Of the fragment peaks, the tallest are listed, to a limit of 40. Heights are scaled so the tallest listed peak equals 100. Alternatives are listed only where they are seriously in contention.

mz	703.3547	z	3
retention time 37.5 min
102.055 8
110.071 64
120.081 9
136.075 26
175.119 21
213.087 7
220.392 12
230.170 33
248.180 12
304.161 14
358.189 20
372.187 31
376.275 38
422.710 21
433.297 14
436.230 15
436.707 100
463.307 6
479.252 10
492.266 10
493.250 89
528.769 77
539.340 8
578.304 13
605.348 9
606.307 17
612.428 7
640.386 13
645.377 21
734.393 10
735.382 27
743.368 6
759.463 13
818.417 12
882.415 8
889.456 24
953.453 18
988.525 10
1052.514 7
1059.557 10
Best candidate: [TMT6plex]-FDNHELAVAM[Oxidation]GASLMTR [95%]
Modifications: a TMT 6/10/11-plex tag on the N-terminus and oxidation on M10
Molecular formula: C87[13C]4H147N24[15N]O28S2
Calculated mass: 2107.0393 Da
Intensity explained: 70%
Bond coverage: 11 of 16
Neutral mass: 2107.042 Da
Peak annotations:
102.06 → Imm-E
110.07 → Imm-H
120.08 → Imm-F
175.12 → y1
230.17 → tag ion
304.16 → y5++
372.19 → b4++
436.71 → b5++
492.27 → b2
493.25 → b6++
528.77 → b7++
578.30 → b8++
606.31 → b3
735.38 → y7
743.37 → b4
818.42 → y8-CH4SO
882.42 → y8
889.46 → y9-CH4SO
953.45 → y9
988.53 → y10-CH4SO
1052.51 → y10
1059.56 → y11-CH4SO

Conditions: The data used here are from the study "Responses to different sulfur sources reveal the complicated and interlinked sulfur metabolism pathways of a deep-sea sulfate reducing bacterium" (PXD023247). Sampled organism(s): Oceanidesulfovibrio marinus. Sample conditions: run type: fraction series; strain: CS1; material: cells. The peptides result from digestion with trypsin. Instrument = Q Exactive Plus; fragmentation = HCD.